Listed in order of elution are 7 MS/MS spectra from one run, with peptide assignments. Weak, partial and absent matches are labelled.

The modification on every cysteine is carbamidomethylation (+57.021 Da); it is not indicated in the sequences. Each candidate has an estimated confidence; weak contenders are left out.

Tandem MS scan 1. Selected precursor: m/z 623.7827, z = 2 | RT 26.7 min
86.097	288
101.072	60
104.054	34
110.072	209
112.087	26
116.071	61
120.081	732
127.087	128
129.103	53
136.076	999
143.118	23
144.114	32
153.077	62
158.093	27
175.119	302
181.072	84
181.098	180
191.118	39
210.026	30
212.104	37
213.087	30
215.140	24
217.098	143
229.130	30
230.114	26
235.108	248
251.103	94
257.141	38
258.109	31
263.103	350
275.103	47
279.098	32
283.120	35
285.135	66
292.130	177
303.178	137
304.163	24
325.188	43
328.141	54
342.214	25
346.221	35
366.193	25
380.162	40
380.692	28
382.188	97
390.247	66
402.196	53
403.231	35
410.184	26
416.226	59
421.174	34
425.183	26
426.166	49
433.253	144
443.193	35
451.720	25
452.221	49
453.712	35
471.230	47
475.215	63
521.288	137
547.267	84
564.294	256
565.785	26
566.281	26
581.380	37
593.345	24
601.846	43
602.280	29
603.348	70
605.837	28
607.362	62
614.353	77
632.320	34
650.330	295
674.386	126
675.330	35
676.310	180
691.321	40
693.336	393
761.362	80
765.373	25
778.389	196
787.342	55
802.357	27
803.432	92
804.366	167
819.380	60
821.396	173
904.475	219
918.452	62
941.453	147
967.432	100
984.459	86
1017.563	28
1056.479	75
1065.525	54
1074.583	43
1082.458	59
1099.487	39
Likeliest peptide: FDYQEMSK[Carbamyl]R, probability 0.90
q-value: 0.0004; Measured neutral mass: 1245.551 Da; Residues the ladder does not order: none
Interpreted peaks:
m/z 175.119: y1+
m/z 346.221: y2+
m/z 433.253: y3+
m/z 564.294: y4+
m/z 693.336: y5+
m/z 821.396: y6+
m/z 984.459: y7+
m/z 1099.487: y8+
m/z 263.103: b2+
m/z 426.166: b3+
m/z 158.093: y1-NH3+
m/z 416.226: y3-NH3+
m/z 547.267: y4-NH3+
m/z 675.330: y5-H2O+
m/z 676.310: y5-NH3+
m/z 804.366: y6-NH3+
m/z 402.196: y6-H2O++
m/z 967.432: y7-NH3+
m/z 1082.458: y8-NH3+
m/z 235.108: a2+
m/z 230.114: internal QE-CO
m/z 251.103: internal DY-CO
m/z 258.109: internal QE
m/z 279.098: internal DY
m/z 292.130: internal YQ
m/z 421.174: internal YQE
m/z 101.072: Imm-Q
m/z 104.054: Imm-M
m/z 112.087: Imm-R-NH3
m/z 120.081: Imm-F
m/z 136.076: Imm-Y

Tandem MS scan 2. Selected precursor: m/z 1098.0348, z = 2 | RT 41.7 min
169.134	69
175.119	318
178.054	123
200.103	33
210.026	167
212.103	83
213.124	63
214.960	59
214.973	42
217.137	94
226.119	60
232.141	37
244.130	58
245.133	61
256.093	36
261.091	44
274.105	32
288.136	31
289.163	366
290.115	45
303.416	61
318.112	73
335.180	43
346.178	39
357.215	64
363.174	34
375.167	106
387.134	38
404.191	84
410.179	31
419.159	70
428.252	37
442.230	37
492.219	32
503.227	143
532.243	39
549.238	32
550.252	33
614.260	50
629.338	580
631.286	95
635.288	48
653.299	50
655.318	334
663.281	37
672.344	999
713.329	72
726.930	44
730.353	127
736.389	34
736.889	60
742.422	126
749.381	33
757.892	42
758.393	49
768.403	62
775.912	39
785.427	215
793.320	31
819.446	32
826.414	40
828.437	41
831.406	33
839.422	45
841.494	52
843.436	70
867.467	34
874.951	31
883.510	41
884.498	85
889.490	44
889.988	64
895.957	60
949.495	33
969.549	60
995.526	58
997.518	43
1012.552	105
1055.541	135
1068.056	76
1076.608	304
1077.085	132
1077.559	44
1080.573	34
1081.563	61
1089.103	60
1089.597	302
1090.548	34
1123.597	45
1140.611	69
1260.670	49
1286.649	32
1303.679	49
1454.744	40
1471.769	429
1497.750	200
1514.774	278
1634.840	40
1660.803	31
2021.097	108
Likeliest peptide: LMEGSYPNYQQVIPK[Carbamyl]DGGR, probability 0.80; else anything else, probability 0.20
Measured neutral mass: 2194.055 Da
Interpreted peaks:
m/z 175.119: y1+
m/z 232.141: y2+
m/z 289.163: y3+
m/z 404.191: y4+
m/z 672.344: y6+
m/z 785.427: y7+
m/z 884.498: y8+
m/z 1012.552: y9+
m/z 1140.611: y10+
m/z 1303.679: y11+
m/z 1514.774: y13+
m/z 757.892: y13++
m/z 839.422: y14++
m/z 245.133: b2+
m/z 655.318: y6-NH3+
m/z 768.403: y7-NH3+
m/z 867.467: y8-NH3+
m/z 995.526: y9-NH3+
m/z 1123.597: y10-NH3+
m/z 1286.649: y11-NH3+
m/z 1497.750: y13-NH3+
m/z 749.381: y13-NH3++
m/z 1660.803: y14-NH3+
m/z 663.281: b6-H2O+
m/z 217.137: a2+
m/z 346.178: a3+
m/z 256.093: internal EGS-H2O
m/z 274.105: internal EGS
m/z 318.112: internal MEG
m/z 375.167: internal YPN
m/z 503.227: internal PNYQ
m/z 631.286: internal PNYQQ
m/z 730.353: internal PNYQQV
m/z 758.393: y13++ isotope

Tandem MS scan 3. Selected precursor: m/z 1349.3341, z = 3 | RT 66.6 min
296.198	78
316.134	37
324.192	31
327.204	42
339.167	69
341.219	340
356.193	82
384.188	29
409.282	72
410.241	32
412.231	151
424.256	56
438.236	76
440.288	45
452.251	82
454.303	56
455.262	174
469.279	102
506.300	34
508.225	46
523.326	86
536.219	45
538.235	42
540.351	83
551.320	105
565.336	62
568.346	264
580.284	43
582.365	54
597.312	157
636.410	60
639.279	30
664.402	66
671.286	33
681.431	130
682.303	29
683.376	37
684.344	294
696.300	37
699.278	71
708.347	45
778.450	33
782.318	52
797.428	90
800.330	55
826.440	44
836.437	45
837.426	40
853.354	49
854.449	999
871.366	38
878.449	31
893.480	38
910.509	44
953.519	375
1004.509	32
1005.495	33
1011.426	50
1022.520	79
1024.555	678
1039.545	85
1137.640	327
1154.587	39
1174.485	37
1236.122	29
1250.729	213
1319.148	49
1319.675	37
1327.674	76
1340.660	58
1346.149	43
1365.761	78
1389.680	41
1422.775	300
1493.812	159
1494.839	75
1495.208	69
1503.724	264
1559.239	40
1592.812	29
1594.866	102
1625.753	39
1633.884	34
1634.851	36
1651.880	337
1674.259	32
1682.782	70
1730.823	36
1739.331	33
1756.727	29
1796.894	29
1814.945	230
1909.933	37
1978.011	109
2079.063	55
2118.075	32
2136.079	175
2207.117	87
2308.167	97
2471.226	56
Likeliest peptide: VQLNLLNDEPMSGYYTAGTYYGTAGDIIAVGLSGQHQK with an M+1 precursor, probability 0.99
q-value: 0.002; Measured neutral mass: 4044.980 Da (M+1 peak); Residues the ladder does not order: V1-L3, P10-M11, G13-Y14, G34-Q35, H36-K38
Interpreted peaks:
m/z 412.231: y3+
m/z 597.312: y5+
m/z 684.344: y6+
m/z 797.428: y7+
m/z 854.449: y8+
m/z 953.519: y9+
m/z 1024.555: y10+
m/z 1137.640: y11+
m/z 1250.729: y12+
m/z 1365.761: y13+
m/z 683.376: y13++
m/z 1422.775: y14+
m/z 1493.812: y15+
m/z 1594.866: y16+
m/z 1651.880: y17+
m/z 826.440: y17++
m/z 1814.945: y18+
m/z 1978.011: y19+
m/z 2079.063: y20+
m/z 2136.079: y21+
m/z 2207.117: y22+
m/z 2308.167: y23+
m/z 1154.587: y23++
m/z 2471.226: y24+
m/z 1236.122: y24++
m/z 1346.149: y26++
m/z 1389.680: y27++
m/z 1503.724: y29++
m/z 1625.753: y31++
m/z 1682.782: y32++
m/z 1739.331: y33++
m/z 341.219: b3+
m/z 455.262: b4+
m/z 568.346: b5+
m/z 681.431: b6+
m/z 910.509: b8+
m/z 1039.545: b9+
m/z 580.284: y5-NH3+
m/z 836.437: y8-H2O+
m/z 837.426: y8-NH3+
m/z 1633.884: y17-H2O+
m/z 1634.851: y17-NH3+
m/z 2118.075: y21-H2O+
m/z 1495.208: y29-NH3++
m/z 1559.239: y30-H2O++
m/z 1674.259: y32-NH3++
m/z 1730.823: y33-NH3++
m/z 324.192: b3-NH3+
m/z 438.236: b4-NH3+
m/z 551.320: b5-NH3+
m/z 664.402: b6-NH3+
m/z 778.450: b7-NH3+
m/z 893.480: b8-NH3+
m/z 1022.520: b9-NH3+
m/z 540.351: a5+
m/z 316.134: internal PMS
m/z 356.193: internal QLN
m/z 454.303: internal LNLL
m/z 469.279: internal QLNL
m/z 536.219: internal PMSGY
m/z 699.278: internal PMSGYY

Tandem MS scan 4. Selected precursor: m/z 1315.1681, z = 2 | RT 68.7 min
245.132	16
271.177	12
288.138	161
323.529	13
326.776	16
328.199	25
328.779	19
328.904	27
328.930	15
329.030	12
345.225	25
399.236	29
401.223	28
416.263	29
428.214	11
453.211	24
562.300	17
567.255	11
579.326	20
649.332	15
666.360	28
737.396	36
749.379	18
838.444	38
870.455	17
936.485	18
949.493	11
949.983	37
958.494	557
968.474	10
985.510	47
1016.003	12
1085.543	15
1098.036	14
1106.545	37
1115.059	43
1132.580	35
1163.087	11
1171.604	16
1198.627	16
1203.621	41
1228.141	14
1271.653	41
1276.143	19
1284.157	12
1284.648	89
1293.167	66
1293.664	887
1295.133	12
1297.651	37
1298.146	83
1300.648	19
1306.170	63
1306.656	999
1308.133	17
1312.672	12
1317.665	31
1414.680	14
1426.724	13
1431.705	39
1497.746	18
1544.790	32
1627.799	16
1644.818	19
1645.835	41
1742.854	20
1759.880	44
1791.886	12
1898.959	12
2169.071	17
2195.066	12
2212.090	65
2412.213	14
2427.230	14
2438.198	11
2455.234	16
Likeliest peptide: [Carbamyl]-MLLPTDRNTLNNAFFTASYAGLR, probability 0.85; else anything else, probability 0.15
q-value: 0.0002; Measured neutral mass: 2628.322 Da; Residues the ladder does not order: P4-T5, G21-L22
Interpreted peaks:
m/z 345.225: y3+
m/z 416.263: y4+
m/z 579.326: y5+
m/z 666.360: y6+
m/z 737.396: y7+
m/z 838.444: y8+
m/z 985.510: y9+
m/z 1132.580: y10+
m/z 1203.621: y11+
m/z 1317.665: y12+
m/z 1431.705: y13+
m/z 1544.790: y14+
m/z 1645.835: y15+
m/z 1759.880: y16+
m/z 958.494: y17++
m/z 1016.003: y18++
m/z 1115.059: y20++
m/z 1171.604: y21++
m/z 1228.141: y22++
m/z 288.138: b2+
m/z 401.223: b3+
m/z 870.455: b7+
m/z 1085.543: b9+
m/z 1198.627: b10+
m/z 1312.672: b11+
m/z 1426.724: b12+
m/z 1497.746: b13+
m/z 749.379: b13++
m/z 1644.818: b14+
m/z 1791.886: b15+
m/z 2455.234: b22+
m/z 271.177: y2-NH3+
m/z 328.199: y3-NH3+
m/z 399.236: y4-NH3+
m/z 562.300: y5-NH3+
m/z 649.332: y6-NH3+
m/z 1414.680: y13-NH3+
m/z 1742.854: y16-NH3+
m/z 1898.959: y17-NH3+
m/z 949.493: y17-H2O++
m/z 949.983: y17-NH3++
m/z 2212.090: y20-NH3+
m/z 1106.545: y20-NH3++
m/z 1163.087: y21-NH3++
m/z 1627.799: b14-NH3+
m/z 2438.198: b22-NH3+
m/z 2427.230: a22+
m/z 1306.170: prec-H2O++
m/z 1306.656: prec-NH3++

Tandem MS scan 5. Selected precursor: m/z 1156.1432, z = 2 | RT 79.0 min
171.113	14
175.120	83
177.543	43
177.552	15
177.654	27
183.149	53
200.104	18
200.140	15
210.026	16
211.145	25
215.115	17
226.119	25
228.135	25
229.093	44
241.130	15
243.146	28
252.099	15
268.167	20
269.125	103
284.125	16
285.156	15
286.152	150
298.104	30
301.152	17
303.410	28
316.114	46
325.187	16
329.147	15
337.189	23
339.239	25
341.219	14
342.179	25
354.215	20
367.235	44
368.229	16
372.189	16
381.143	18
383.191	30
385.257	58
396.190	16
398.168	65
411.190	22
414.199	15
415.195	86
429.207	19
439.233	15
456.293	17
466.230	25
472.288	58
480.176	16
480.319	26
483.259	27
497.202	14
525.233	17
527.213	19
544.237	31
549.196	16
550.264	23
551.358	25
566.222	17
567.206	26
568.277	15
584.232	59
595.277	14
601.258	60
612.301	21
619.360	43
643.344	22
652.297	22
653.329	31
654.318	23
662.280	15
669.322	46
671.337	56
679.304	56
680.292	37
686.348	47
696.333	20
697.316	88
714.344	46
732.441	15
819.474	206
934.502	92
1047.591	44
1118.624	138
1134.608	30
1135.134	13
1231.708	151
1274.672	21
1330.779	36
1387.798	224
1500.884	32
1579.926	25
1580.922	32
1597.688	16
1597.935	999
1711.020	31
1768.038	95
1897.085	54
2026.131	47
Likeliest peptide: NK[Carbamyl]EEGLPIGVIAIDSIFSPIR, probability 0.85; else anything else, probability 0.15
Measured neutral mass: 2310.272 Da; Residues the ladder does not order: N1-K2, P19-I20
Interpreted peaks:
m/z 175.120: y1+
m/z 385.257: y3+
m/z 472.288: y4+
m/z 619.360: y5+
m/z 732.441: y6+
m/z 819.474: y7+
m/z 934.502: y8+
m/z 1047.591: y9+
m/z 1118.624: y10+
m/z 1231.708: y11+
m/z 1330.779: y12+
m/z 1387.798: y13+
m/z 1500.884: y14+
m/z 1597.935: y15+
m/z 1711.020: y16+
m/z 1768.038: y17+
m/z 1897.085: y18+
m/z 2026.131: y19+
m/z 286.152: b2+
m/z 415.195: b3+
m/z 544.237: b4+
m/z 601.258: b5+
m/z 714.344: b6+
m/z 368.229: y3-NH3+
m/z 1579.926: y15-H2O+
m/z 1580.922: y15-NH3+
m/z 269.125: b2-NH3+
m/z 398.168: b3-NH3+
m/z 527.213: b4-NH3+
m/z 584.232: b5-NH3+
m/z 696.333: b6-H2O+
m/z 697.316: b6-NH3+
m/z 686.348: a6+
m/z 171.113: internal GL
m/z 183.149: internal LP-CO
m/z 211.145: internal LP
m/z 268.167: internal GLP
m/z 298.104: internal EEG-H2O
m/z 301.152: internal K[Carbamyl]E
m/z 316.114: internal EEG
m/z 341.219: internal GVIA
m/z 367.235: internal PIGV
m/z 480.319: internal PIGVI
m/z 551.358: internal PIGVIA

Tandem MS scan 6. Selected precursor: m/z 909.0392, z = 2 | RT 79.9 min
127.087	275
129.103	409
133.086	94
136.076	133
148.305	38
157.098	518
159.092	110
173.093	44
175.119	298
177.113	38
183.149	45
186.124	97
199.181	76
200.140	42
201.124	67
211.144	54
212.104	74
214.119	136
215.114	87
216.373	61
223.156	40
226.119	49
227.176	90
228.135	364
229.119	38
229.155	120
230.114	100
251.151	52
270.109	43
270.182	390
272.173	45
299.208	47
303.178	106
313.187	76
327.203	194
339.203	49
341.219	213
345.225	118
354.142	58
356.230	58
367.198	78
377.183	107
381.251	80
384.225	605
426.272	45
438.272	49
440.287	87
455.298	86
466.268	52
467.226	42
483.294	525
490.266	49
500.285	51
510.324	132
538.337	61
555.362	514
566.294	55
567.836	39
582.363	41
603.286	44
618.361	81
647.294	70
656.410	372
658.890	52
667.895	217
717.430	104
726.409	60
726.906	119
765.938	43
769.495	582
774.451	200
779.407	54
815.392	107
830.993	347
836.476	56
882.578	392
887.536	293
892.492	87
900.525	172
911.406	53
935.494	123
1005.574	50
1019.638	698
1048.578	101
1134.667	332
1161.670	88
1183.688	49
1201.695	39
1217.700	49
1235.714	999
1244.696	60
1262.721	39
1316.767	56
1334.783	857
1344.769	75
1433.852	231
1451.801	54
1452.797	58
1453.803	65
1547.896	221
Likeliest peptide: [Carbamyl]-ILNVVTDHLLTPIGLR, probability 0.80; else anything else, probability 0.20
Measured neutral mass: 1816.064 Da
Interpreted peaks:
m/z 175.119: y1+
m/z 345.225: y3+
m/z 555.362: y5+
m/z 656.410: y6+
m/z 769.495: y7+
m/z 882.578: y8+
m/z 1019.638: y9+
m/z 510.324: y9++
m/z 1134.667: y10+
m/z 567.836: y10++
m/z 1235.714: y11+
m/z 618.361: y11++
m/z 1334.783: y12+
m/z 667.895: y12++
m/z 1433.852: y13+
m/z 717.430: y13++
m/z 1547.896: y14+
m/z 774.451: y14++
m/z 830.993: y15++
m/z 157.098: b1+
m/z 270.182: b2+
m/z 384.225: b3+
m/z 483.294: b4+
m/z 582.363: b5+
m/z 935.494: b8+
m/z 1048.578: b9+
m/z 1161.670: b10+
m/z 1262.721: b11+
m/z 538.337: y5-NH3+
m/z 1217.700: y11-H2O+
m/z 1316.767: y12-H2O+
m/z 658.890: y12-H2O++
m/z 765.938: y14-NH3++
m/z 367.198: b3-NH3+
m/z 466.268: b4-NH3+
m/z 1244.696: b11-H2O+
m/z 129.103: a1+
m/z 356.230: a3+
m/z 455.298: a4+
m/z 900.525: prec-NH3++
m/z 183.149: internal PI-CO
m/z 186.124: internal NV-CO
m/z 199.181: internal LL-CO
m/z 200.140: internal LN-CO
m/z 201.124: internal VT
m/z 211.144: internal PI
m/z 214.119: internal NV
m/z 223.156: internal HL-CO
m/z 227.176: internal LL
m/z 228.135: internal LN
m/z 251.151: internal HL
m/z 313.187: internal NVV
m/z 327.203: internal LNV
m/z 354.142: internal TDH
m/z 381.251: internal PIGL
m/z 426.272: internal LNVV
m/z 467.226: internal TDHL

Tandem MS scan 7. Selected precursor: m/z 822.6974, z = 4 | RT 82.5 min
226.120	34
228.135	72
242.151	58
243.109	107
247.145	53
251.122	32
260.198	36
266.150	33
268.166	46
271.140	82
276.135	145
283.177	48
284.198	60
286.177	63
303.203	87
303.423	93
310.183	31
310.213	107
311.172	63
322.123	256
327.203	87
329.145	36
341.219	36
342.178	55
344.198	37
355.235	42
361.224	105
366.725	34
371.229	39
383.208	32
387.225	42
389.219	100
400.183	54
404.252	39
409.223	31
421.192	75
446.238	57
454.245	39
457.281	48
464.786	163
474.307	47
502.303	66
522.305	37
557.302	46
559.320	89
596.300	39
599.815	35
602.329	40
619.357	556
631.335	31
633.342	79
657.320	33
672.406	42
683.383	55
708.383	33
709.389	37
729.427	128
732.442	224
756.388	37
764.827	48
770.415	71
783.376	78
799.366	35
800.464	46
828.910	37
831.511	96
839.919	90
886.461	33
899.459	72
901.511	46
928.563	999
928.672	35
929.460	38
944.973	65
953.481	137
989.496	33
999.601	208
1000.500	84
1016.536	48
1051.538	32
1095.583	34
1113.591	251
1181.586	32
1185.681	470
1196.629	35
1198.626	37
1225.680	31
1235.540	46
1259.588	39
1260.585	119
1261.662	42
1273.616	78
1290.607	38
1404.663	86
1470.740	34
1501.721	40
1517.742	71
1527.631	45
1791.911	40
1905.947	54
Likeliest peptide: FAGLLMSWTESGERLINPVWAPVLPVFTR with an M+1 precursor, probability 0.99
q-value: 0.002; Measured neutral mass: 3286.760 Da (M+1 peak); Residues the ladder does not order: F1-G3, S7-R14, P18-V19, V26-R29
Interpreted peaks:
m/z 522.305: y4+
m/z 619.357: y5+
m/z 310.183: y5++
m/z 732.442: y6+
m/z 366.725: y6++
m/z 831.511: y7+
m/z 928.563: y8+
m/z 464.786: y8++
m/z 999.601: y9+
m/z 1185.681: y10+
m/z 276.135: b3+
m/z 389.219: b4+
m/z 502.303: b5+
m/z 633.342: b6+
m/z 783.376: b14++
m/z 839.919: b15++
m/z 1791.911: b16+
m/z 1905.947: b17+
m/z 953.481: b17++
m/z 1051.538: b19++
m/z 602.329: y5-NH3+
m/z 989.496: b9-H2O+
m/z 944.973: b17-NH3++
m/z 361.224: a4+
m/z 474.307: a5+
m/z 228.135: internal IN
m/z 242.151: internal AGL
m/z 247.145: internal VF
m/z 268.166: internal APV
m/z 284.198: internal GLL
m/z 310.213: internal PVL
m/z 311.172: internal NPV
m/z 341.219: internal LIN
m/z 344.198: internal PVF
m/z 355.235: internal AGLL
m/z 383.208: internal PVW
m/z 454.245: internal PVWA
m/z 457.281: internal LPVF

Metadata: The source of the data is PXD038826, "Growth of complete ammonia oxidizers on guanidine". The sample material stems from Candidatus Nitrospira inopinata. The protease used was trypsin. The instrument was Q Exactive HF, and the fragmentation method was HCD.